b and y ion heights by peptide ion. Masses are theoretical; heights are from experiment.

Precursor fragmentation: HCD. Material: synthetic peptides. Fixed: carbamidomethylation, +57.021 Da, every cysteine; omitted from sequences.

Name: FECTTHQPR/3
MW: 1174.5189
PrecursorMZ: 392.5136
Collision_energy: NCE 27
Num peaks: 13
175.119 7 y1
269.148 18 y4^2
272.172 52 y2
277.118 17 b2
319.672 13 y5^2
370.196 18 y6^2
400.230 38 y3
437.149 2 b3
450.211 100 y7^2
514.733 50 y8^2
537.289 35 y4
638.337 31 y5
739.385 20 y6

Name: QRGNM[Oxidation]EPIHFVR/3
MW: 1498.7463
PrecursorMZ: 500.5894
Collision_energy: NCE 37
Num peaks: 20
175.119 31 y1
228.619 4 b4^2
274.187 13 y2
279.661 51 y4^2
285.167 5 b2
302.137 13 b5^2
336.203 3 y5^2
342.188 3 b3
366.658 5 b6^2
384.729 11 y6^2
415.185 2 b7^2
421.256 57 y3
456.231 40 b4
540.256 6 b9^2
558.315 100 y4
603.267 14 b5
671.399 26 y5
732.309 23 b6
768.452 53 y6
942.446 4 b8

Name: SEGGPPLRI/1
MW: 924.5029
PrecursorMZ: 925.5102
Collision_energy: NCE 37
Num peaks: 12
217.082 16 b2
274.103 6 b3
288.203 11 y2
331.125 41 b4
428.178 21 b5
525.230 15 b6
595.393 23 y5
638.314 11 b7
652.414 6 y6
709.436 100 y7
794.416 20 b8
838.478 4 y8

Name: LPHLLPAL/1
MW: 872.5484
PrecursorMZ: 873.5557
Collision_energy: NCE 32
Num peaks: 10
211.144 17 b2
300.192 11 y3
348.203 66 b3
413.276 10 y4
461.287 100 b4
574.371 48 b5
663.419 7 y6
671.424 2 b6
742.461 2 b7
760.472 3 y7

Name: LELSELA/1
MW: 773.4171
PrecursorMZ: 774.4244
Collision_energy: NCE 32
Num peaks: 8
203.139 18 y2
243.134 100 b2
356.218 28 b3
419.214 2 y4
443.250 25 b4
532.298 3 y5
572.293 19 b5
685.377 2 b6

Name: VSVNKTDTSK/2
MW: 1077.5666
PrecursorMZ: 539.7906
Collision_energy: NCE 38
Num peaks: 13
147.113 100 y1
187.108 61 b2
234.145 31 y2
335.193 35 y3
397.206 21 y7^2
400.219 14 b4
450.219 25 y4
490.256 35 y9^2
551.267 62 y5
679.362 22 y6
793.405 93 y7
892.473 20 y8
979.505 28 y9

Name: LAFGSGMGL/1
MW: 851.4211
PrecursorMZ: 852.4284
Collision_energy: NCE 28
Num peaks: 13
185.128 14 b2
189.123 13 y2
320.164 27 y3
332.197 11 b3
377.185 10 y4
389.218 12 b4
464.217 36 y5
476.250 10 b5
521.239 56 y6
664.312 41 b7
668.307 100 y7
721.334 23 b8
739.344 20 y8

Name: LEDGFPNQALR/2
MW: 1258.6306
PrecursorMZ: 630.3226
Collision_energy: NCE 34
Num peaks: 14
175.119 10 y1
243.134 16 b2
288.203 2 y2
349.701 7 y6^2
358.161 6 b3
359.240 4 y3
415.182 2 b4
487.299 3 y4
601.342 6 y5
698.394 100 y6
845.463 7 y7
902.484 21 y8
1017.511 35 y9
1146.554 6 y10

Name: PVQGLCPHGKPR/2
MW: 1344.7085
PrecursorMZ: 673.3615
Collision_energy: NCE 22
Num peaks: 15
272.172 32 y2
325.187 24 b3
382.208 8 b4
457.288 12 y4
495.293 18 b5
575.301 100 y10^2
624.835 19 y11^2
655.323 36 b6
691.400 51 y6
851.430 36 y7
889.435 12 b8
1021.536 32 y9
1074.551 26 b10
1149.595 13 y10
1171.604 10 b11

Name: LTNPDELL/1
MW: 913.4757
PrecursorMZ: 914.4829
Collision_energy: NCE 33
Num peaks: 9
132.102 6 y1
215.139 9 b2
245.186 6 y2
329.182 31 b3
541.262 20 b5
586.308 100 y5
670.304 34 b6
700.351 9 y6
783.388 15 b7